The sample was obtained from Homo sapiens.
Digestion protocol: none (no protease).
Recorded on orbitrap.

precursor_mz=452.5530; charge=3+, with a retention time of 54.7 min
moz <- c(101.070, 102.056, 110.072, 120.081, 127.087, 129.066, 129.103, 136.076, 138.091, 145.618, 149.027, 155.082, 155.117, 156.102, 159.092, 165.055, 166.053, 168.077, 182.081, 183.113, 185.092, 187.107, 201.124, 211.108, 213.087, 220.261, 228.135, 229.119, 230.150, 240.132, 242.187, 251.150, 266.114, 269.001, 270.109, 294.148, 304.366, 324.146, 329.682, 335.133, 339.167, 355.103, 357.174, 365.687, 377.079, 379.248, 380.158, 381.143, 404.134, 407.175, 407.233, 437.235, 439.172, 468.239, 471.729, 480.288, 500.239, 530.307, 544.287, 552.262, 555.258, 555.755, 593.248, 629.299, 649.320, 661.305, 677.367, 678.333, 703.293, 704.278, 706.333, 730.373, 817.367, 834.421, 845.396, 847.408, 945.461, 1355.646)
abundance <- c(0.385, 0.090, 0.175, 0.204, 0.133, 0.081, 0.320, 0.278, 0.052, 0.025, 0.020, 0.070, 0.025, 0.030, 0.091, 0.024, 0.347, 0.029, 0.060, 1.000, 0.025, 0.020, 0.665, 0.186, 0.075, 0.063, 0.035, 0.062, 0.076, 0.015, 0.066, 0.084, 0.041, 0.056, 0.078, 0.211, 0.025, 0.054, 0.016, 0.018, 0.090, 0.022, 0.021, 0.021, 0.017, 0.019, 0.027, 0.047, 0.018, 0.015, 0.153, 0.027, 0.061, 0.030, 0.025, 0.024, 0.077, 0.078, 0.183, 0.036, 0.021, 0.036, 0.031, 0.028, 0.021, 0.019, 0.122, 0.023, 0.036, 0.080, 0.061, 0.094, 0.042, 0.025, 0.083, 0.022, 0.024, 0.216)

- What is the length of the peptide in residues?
  Peptide length = 11 residues.

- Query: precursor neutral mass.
  1354.637 Da. Working: subtract the proton mass 1.00728 from the m/z, then multiply by 3.

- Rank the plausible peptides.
  EVQGPDWHLKM(ox)
Certainty: confident

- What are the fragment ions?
  101.070: Q immonium
102.056: a1
110.072: H immonium
159.092: W immonium
166.053: y1
201.124: a2
211.108: b2-H2O
229.119: b2
230.150: y2-CH4SO
270.109: int(GPD)
294.148: y2
339.167: b3-H2O
357.174: b3
365.687: y5++
379.248: int(HLK)
407.233: y3
439.172: int(DWH)
468.239: y8-CH4SO++
471.729: y7++
500.239: y8++
544.287: y4
555.258: y9-H2O++
555.755: y9-NH3++
730.373: y5
845.396: y6
1355.646: precursor